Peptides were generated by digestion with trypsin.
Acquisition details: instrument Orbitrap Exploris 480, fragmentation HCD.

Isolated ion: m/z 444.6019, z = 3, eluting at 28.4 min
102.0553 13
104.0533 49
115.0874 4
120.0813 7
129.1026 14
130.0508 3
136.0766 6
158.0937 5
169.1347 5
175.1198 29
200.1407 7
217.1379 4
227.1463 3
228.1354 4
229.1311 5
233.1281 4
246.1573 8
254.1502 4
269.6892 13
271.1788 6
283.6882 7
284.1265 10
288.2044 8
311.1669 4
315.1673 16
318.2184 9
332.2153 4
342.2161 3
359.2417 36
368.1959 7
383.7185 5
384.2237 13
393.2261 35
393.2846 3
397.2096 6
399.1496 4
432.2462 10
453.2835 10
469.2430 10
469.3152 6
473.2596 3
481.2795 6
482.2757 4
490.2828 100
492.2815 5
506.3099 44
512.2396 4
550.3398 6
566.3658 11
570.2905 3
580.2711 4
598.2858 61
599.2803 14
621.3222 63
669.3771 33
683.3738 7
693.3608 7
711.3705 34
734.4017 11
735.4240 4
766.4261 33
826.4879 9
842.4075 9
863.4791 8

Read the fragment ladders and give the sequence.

The neutral mass of the precursor (m/z 444.6019, 3+) is 1330.784 Da.

The y series is read from the C-terminus and starts from water plus a proton (19.018):
y1 175.1198: +156.1020 = R
y2 246.1573: +71.0375 = A
y3 393.2261: +147.0688 = F
y4 506.3099: +113.0838 = L/I
y5 669.3771: +163.0672 = Y
y6 766.4261: +97.0490 = P
y7 863.4791: +97.0530 = P
From the final y ion to the full peptide (MH+): 468.31 = an open gap

b series, reading in from the N-terminus, initial value a proton (1.007):
b(n) 469.3152: +468.3079 = an open gap
b(n) 566.3658: +97.0506 = P
b(n) 826.4879: +260.1221 = a mass that would fit L/I + M(+15.99), or P + Y

That gives [468.3079 Da]PPYLFAR; these steps do not settle the rest. Any L could be I.

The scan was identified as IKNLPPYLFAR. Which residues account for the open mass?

The gap of 468.3079 is IKNL, calculated 468.306.
The peptide's calculated mass is 1330.776 Da.

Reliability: 98%
Peak labels: 120.0813: immonium F, 136.0766: immonium Y, 158.0937: y1-NH3+, 175.1198: y1+, 229.1311: y2-NH3+, 246.1573: y2+, 283.6882: b5++, 332.2153: b6++, 383.7185: y6++, 393.2261: y3+, 432.2462: y7++, 453.2835: internal KNLP, 469.3152: b4+, 506.3099: y4+, 566.3658: b5+, 669.3771: y5+, 766.4261: y6+, 826.4879: b7+, 863.4791: y7+
Likely interfering peptide: KADPGELMMALR (3+, m/z 444.57): 200.1407: b2+, 288.2044: y2+, 315.1673: b3+, 359.2417: y3+, 469.2430: b5+, 490.2828: y4+, 598.2858: b6+, 621.3222: y5+, 711.3705: b7+, 842.4075: b8+